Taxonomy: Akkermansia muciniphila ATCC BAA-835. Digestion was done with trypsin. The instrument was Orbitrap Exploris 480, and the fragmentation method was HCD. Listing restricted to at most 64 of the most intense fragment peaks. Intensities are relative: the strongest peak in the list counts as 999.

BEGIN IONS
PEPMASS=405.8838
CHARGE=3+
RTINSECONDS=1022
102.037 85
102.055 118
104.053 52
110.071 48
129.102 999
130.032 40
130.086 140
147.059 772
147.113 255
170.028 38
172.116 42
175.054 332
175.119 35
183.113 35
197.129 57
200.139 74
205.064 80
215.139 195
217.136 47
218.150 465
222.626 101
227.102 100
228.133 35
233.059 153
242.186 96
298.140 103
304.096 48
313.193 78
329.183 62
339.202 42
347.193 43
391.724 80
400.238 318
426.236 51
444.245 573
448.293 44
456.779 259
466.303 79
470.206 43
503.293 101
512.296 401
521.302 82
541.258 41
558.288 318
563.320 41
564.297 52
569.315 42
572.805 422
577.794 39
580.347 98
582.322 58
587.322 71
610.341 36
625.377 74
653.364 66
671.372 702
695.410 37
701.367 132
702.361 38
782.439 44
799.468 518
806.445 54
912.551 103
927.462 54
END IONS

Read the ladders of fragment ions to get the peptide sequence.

At charge 3+, a precursor m/z of 405.8838 gives a neutral mass of 1214.630 Da.

y ions in order from the C-terminus, measured from water plus a proton (19.018):
y1 147.113: +128.095 = K
y2 218.150: +71.037 = A
y3 347.193: +129.043 = E
y4 444.245: +97.052 = P
y5 558.288: +114.043 = N
y6 671.372: +113.084 = L/I
y7 799.468: +128.096 = K
y8 912.551: +113.083 = L/I
Step from the last y ion to MH+: 303.09 = an unread stretch

b-ion series, N-terminus onward, starting at 1.007 (a proton):
b2 175.054: +174.047 = a gap consistent with A + C, or S + S
b3 304.096: +129.042 = E

What the steps support is [174.047 Da]ELKLNPEAK; they leave the rest open. L = Leu or Ile.

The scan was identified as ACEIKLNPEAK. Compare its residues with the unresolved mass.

AC accounts for the 174.047 gap (calc. 174.046).
Its calculated mass is 1214.633 Da, and the precursor gives 1214.630.

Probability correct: 99%
Labelled peaks:
147.113: y1
218.150: y2
347.193: y3
444.245: y4
222.626: y4(2+)
558.288: y5
671.372: y6
799.468: y7
400.238: y7(2+)
912.551: y8
456.779: y8(2+)
521.302: y9(2+)
572.805: y10(2+)
175.054: b2
304.096: b3
129.102: y1-H2O
130.086: y1-NH3
200.139: y2-H2O
329.183: y3-H2O
426.236: y4-H2O
541.258: y5-NH3
653.364: y6-H2O
782.439: y7-NH3
391.724: y7-NH3(2+)
512.296: y9-H2O(2+)
564.297: y10-NH3(2+)
147.059: a2
205.064: internal CE-CO
227.102: internal PE
228.133: internal LN
233.059: internal CE
242.186: internal IK
298.140: internal PEA
102.055: immonium E